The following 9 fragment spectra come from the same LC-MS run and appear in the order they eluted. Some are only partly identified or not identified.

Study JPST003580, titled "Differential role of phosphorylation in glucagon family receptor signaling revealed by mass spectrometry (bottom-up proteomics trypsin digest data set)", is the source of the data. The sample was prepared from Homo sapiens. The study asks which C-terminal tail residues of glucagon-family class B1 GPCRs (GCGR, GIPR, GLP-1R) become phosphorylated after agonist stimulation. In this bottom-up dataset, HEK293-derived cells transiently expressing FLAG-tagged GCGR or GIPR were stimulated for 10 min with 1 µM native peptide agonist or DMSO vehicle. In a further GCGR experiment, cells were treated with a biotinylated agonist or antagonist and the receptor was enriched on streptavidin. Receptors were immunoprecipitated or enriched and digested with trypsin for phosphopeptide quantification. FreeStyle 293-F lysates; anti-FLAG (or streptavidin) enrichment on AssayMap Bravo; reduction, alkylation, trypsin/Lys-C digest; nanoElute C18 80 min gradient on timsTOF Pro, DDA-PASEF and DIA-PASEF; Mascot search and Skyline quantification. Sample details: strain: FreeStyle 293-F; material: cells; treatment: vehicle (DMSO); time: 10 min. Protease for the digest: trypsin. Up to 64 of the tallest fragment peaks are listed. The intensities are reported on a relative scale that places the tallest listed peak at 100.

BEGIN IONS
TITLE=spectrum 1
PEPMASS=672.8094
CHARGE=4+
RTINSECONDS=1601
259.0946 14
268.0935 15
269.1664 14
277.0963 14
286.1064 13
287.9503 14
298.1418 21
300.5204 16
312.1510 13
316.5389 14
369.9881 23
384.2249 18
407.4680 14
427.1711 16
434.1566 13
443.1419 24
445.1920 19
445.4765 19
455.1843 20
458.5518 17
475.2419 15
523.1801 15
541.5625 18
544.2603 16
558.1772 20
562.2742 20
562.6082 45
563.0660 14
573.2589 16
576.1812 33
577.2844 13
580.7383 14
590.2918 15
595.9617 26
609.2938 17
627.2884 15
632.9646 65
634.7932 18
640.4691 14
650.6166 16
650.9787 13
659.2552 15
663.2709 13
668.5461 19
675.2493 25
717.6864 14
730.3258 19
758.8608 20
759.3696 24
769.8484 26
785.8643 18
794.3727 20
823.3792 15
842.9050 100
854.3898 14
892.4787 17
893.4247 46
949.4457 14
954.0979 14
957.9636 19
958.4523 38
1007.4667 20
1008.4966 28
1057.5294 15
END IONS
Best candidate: DSEEDVVETPAVSHDEHTH[Carbamidomethyl]QEIK
Assignment confidence: 0.10
Alternative assignments: DSEEDVVETPAVSH[Carbamidomethyl]DEHTHQEIK, probability 0.10; DSEEDVVETPAVSHDEH[Carbamidomethyl]THQEIK, probability 0.10
Annotation (best match): 443.1419 [b_4-H2O] | 475.2419 [y_7^2] | 558.1772 [b_5-H2O] | 562.2742 [y_14^3] | 576.1812 [b_5] | 595.9617 [y_15^3] | 668.5461 [precursor-NH3^4] | 675.2493 [b_6] | 758.8608 [y_12^2] | 759.3696 [y_12^2 13C] | 785.8643 [y_13-NH3^2] | 794.3727 [y_13^2] | 842.9050 [y_14^2] | 893.4247 [y_15^2] | 949.4457 [y_16-NH3^2] | 957.9636 [y_16^2] | 1007.4667 [y_17^2]

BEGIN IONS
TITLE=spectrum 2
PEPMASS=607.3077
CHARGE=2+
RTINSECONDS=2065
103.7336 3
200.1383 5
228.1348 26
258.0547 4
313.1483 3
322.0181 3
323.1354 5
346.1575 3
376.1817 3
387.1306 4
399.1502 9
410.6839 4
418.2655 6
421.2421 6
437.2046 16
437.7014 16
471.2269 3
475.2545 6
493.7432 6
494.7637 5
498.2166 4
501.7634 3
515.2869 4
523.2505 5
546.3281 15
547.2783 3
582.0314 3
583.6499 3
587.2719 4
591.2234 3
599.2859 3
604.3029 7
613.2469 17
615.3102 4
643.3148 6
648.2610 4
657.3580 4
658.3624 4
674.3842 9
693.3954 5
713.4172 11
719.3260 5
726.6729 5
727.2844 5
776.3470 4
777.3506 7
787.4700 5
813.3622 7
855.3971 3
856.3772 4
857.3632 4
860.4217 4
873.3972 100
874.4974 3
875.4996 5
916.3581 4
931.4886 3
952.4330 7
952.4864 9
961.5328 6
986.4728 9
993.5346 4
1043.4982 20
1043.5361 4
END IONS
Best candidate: not identified

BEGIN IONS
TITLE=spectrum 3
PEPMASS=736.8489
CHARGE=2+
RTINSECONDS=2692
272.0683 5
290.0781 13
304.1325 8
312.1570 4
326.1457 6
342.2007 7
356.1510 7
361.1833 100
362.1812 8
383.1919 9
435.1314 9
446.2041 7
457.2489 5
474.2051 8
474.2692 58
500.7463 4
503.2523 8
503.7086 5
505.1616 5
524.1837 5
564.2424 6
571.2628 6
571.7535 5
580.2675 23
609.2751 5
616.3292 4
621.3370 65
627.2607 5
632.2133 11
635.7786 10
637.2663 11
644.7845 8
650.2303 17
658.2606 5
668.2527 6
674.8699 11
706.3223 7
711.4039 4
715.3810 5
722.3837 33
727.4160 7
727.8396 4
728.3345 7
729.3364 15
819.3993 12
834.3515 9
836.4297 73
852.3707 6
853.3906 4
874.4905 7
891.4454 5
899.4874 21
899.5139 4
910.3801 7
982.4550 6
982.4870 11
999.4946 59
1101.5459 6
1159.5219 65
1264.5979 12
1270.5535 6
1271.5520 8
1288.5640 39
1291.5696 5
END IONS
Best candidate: ALEC[Carbamidomethyl]YNTFIGER
Assignment confidence: 0.99
Modified residues: carbamidomethylation on C4
Annotation: 361.1833 [y_3] | 474.2051 [b_4] | 474.2692 [y_4] | 571.2628 [y_9-H2O^2] | 571.7535 [y_9-NH3^2] | 580.2675 [y_9^2] | 609.2751 [a_5] | 621.3370 [y_5] | 635.7786 [y_10-H2O^2] | 637.2663 [b_5] | 644.7845 [y_10^2] | 722.3837 [y_6] | 727.8396 [precursor-H2O^2] | 728.3345 [precursor-NH3^2] | 819.3993 [y_7-NH3] | 834.3515 [b_7-H2O] | 836.4297 [y_7] | 982.4550 [y_8-NH3] | 999.4946 [y_8] | 1159.5219 [y_9] | 1270.5535 [y_10-H2O] | 1271.5520 [y_10-NH3] | 1288.5640 [y_10]

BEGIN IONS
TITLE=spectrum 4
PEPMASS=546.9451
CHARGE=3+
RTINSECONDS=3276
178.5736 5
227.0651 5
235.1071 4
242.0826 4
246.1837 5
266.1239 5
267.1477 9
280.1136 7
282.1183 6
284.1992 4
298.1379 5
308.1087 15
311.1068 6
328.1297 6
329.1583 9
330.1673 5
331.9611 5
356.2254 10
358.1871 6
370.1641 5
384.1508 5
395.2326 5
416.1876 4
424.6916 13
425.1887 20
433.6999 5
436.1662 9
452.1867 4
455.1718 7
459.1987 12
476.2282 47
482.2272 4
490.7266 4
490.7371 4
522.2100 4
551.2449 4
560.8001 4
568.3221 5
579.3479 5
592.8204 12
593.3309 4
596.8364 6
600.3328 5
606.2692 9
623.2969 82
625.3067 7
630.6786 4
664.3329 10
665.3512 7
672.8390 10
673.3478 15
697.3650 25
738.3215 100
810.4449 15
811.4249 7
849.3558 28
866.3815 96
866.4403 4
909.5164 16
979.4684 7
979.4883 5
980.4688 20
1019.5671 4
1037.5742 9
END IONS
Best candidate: FFC[Carbamidomethyl]FQVLEH[Carbamidomethyl]QVK
Assignment confidence: 0.70
Annotation: 246.1837 [y_2] | 267.1477 [a_2] | 455.1718 [b_3] | 568.3221 [y_4] | 592.8204 [y_9^2] | 664.3329 [y_10-NH3^2] | 672.8390 [y_10^2] | 697.3650 [y_5] | 810.4449 [y_6] | 909.5164 [y_7] | 1019.5671 [y_8-H2O] | 1037.5742 [y_8]

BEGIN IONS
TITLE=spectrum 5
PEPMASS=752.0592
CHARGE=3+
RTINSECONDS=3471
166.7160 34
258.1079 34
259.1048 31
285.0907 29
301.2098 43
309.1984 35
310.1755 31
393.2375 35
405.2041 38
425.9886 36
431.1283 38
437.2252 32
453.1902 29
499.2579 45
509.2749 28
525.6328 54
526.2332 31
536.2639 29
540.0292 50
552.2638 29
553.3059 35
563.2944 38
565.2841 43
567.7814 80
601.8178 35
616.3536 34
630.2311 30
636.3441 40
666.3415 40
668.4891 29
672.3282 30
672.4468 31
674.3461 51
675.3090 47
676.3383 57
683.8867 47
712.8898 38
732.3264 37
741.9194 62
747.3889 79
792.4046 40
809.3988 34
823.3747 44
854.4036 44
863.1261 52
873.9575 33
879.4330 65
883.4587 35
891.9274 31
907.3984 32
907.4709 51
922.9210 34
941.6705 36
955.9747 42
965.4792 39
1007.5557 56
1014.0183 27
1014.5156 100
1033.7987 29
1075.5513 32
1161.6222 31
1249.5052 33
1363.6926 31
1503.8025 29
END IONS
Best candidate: NLVEQH[Carbamidomethyl]IQDIVVHYTFNK
Assignment confidence: 0.20
Alternative assignments: NLVE[Carbamidomethyl]QHIQDIVVHYTFNK, probability 0.05
Annotation (best match): 310.1755 [b_3-NH3] | 405.2041 [y_6^2] | 437.2252 [b_7-H2O^2] | 509.2749 [y_4] | 567.7814 [b_9^2] | 672.3282 [y_5] | 809.3988 [y_6] | 955.9747 [y_15-NH3^2] | 1014.0183 [y_16^2] | 1363.6926 [y_11]

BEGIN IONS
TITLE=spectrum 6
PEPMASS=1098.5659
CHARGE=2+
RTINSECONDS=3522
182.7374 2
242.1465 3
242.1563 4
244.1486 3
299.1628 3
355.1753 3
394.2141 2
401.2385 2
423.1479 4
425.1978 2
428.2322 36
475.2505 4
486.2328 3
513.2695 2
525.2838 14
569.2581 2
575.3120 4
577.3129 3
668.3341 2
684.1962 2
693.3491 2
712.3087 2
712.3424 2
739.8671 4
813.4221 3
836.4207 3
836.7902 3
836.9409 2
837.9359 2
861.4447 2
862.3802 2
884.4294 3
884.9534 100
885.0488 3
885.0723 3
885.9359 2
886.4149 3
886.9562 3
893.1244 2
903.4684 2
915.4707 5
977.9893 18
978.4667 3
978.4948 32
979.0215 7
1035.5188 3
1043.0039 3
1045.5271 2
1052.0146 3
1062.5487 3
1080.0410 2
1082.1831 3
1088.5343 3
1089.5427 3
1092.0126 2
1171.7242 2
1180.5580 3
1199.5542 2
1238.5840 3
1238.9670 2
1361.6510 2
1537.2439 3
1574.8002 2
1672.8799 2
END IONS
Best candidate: [Carbamidomethyl]-IAWPPPTELGSSGSALEEGIK
Assignment confidence: 0.40
Annotation: 242.1465 [b_2] | 355.1753 [int(AWP)] | 428.2322 [b_3] | 525.2838 [b_4] | 575.3120 [y_5] | 836.4207 [y_17^2] | 884.9534 [y_18^2] | 903.4684 [y_9] | 977.9893 [y_19^2] | 978.4948 [y_19^2 13C] | 1062.5487 [b_9] | 1089.5427 [precursor-H2O^2] | 1574.8002 [y_16]

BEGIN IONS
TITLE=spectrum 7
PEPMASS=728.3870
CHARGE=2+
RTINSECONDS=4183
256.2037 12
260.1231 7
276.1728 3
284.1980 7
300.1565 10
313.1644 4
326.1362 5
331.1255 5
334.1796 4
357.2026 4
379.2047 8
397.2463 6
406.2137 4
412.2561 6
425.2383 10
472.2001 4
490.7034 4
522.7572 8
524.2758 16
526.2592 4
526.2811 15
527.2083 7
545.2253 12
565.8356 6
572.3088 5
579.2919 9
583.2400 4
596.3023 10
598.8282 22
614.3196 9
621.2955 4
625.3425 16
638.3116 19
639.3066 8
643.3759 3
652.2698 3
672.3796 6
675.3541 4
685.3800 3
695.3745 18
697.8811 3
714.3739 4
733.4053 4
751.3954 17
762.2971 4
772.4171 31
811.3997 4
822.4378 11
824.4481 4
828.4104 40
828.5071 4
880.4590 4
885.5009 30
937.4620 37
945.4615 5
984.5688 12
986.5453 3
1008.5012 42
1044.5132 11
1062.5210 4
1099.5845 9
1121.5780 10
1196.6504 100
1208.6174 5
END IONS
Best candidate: [Carbamidomethyl]-TTPDVIFVFGFR
Assignment confidence: 0.70
Annotation: 260.1231 [b_2] | 379.2047 [y_3] | 425.2383 [int(PDVI)] | 472.2001 [b_4] | 526.2811 [y_4] | 572.3088 [int(PDVIF)] | 598.8282 [y_10^2] | 625.3425 [y_5] | 772.4171 [y_6] | 885.5009 [y_7] | 984.5688 [y_8] | 1099.5845 [y_9] | 1196.6504 [y_10]

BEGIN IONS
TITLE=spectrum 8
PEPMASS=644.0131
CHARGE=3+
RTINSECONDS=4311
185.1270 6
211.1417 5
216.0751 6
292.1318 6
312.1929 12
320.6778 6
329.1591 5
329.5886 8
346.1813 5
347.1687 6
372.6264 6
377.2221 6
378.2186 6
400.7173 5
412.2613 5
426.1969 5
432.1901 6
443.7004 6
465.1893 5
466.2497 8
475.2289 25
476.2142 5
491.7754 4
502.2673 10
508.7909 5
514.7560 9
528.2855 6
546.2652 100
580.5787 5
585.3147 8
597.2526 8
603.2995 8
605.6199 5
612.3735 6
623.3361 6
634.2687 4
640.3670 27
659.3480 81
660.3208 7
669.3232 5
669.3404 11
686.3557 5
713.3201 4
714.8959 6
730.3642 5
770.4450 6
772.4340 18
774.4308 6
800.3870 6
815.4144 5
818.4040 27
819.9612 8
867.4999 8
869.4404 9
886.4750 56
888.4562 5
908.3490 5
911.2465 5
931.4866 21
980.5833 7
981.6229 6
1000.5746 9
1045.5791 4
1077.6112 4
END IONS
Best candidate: [Carbamidomethyl]-FSPLTTNLINLLAENGR
Assignment confidence: 0.35
Annotation: 185.1270 [int(LA)] | 292.1318 [b_2] | 312.1929 [int(PLT)] | 329.1591 [y_3-NH3] | 346.1813 [y_3] | 475.2289 [y_4] | 491.7754 [y_9-NH3^2] | 502.2673 [b_4] | 546.2652 [y_5] | 640.3670 [int(PLTTNL)] | 659.3480 [y_6] | 686.3557 [b_6-H2O] | 714.8959 [y_13^2] | 772.4340 [y_7] | 800.3870 [b_7-H2O] | 818.4040 [b_7] | 819.9612 [y_15^2] | 869.4404 [y_8-NH3] | 886.4750 [y_8] | 931.4866 [b_8]

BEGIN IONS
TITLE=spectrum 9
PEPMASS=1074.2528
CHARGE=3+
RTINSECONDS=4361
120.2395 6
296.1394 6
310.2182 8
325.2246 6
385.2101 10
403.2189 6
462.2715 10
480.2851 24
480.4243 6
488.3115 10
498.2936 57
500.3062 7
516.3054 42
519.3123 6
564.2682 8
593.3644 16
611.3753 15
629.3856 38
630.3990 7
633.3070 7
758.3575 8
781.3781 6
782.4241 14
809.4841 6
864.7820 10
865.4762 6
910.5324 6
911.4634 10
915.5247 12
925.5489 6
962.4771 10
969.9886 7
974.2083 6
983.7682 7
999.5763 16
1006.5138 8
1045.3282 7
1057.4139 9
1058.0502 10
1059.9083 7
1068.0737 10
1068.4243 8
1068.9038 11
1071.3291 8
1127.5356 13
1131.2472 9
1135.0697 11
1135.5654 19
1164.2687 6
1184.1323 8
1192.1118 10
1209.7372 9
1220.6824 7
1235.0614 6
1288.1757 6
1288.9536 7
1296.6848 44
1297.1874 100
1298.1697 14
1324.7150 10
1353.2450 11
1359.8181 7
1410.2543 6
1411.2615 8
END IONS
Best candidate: STLTLIPLLGVH[Carbamidomethyl]EVVFAFVTDEHAQGTLR
Assignment confidence: 0.30
Alternative assignments: STLTLIPLLGVHE[Carbamidomethyl]VVFAFVTDEHAQGTLR, probability 0.05
Annotation (best match): 385.2101 [b_4-H2O] | 403.2189 [b_4] | 498.2936 [b_5-H2O] | 516.3054 [b_5] | 564.2682 [y_10^2] | 611.3753 [b_6-H2O] | 629.3856 [b_6] | 782.4241 [y_7] | 911.4634 [y_8] | 915.5247 [b_17-H2O^2] | 1127.5356 [y_10] | 1135.0697 [y_20^2] | 1135.5654 [y_20^2 13C] | 1288.1757 [y_23-NH3^2] | 1296.6848 [y_23^2] | 1297.1874 [y_23^2 13C] | 1353.2450 [y_24^2]